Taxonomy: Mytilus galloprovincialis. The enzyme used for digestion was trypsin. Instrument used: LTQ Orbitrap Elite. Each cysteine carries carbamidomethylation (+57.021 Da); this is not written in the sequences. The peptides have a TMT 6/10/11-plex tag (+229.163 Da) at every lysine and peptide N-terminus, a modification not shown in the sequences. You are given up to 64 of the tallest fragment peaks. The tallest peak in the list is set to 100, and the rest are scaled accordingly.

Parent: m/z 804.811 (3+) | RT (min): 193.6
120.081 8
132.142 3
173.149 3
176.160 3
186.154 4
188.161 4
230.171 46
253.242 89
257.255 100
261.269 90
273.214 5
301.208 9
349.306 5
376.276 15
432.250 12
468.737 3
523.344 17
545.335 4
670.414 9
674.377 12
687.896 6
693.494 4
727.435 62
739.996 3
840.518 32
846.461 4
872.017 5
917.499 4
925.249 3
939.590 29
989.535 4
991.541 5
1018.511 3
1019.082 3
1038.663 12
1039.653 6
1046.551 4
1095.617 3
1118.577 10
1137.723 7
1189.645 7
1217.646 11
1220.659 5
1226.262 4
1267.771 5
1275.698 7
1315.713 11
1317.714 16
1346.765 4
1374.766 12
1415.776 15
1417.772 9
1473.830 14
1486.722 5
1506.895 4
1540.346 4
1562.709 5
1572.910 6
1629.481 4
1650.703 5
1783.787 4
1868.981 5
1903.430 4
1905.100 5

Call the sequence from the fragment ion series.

Given a precursor m/z of 804.811 and a charge of 3+, the neutral mass equals 2411.411 Da.

From a start of water plus a proton (19.018), the y ions read from the C-terminal end:
y1 376.276: +357.258 = K(+229.16)
y2 523.344: +147.068 = F
y3 670.414: +147.070 = F
y4 727.435: +57.021 = G
y5 840.518: +113.083 = L/I
y6 939.590: +99.072 = V
y7 1038.663: +99.073 = V
y8 1137.723: +99.060 = V
Taking the last y ion from MH+ leaves 1274.70 = unidentified residues

b-ion series, N-terminus onward, starting at 1.007 (a proton):
b1 301.208: +300.201 = A with the terminal +229.16
b2 432.250: +131.042 = M
b3 545.335: +113.085 = L/I
b4 674.377: +129.042 = E
b ion 1275.698: +601.321 = unidentified residues
b ion 1374.766: +99.068 = V
b ion 1473.830: +99.064 = V
b ion 1572.910: +99.080 = V

Sequence with mass gaps: AMLE[601.321 Da]VVVLGFFK. Each L may be isoleucine.

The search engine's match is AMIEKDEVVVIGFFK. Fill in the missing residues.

601.321 Da is K[+229.1629]DE, whose residues add up to 601.327.
The peptide's calculated mass is 2411.411 Da.

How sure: 99%
Peak assignments:
120.081	immonium F
230.171	tag ion
273.214	a1
301.208	b1
376.276	y1
432.250	b2
523.344	y2
545.335	b3
670.414	y3
674.377	b4
687.896	b8++
727.435	y4
840.518	y5
872.017	b12++
939.590	y6
1019.082	b14++
1038.663	y7
1137.723	y8
1275.698	b7
1374.766	b8
1473.830	b9
1572.910	b10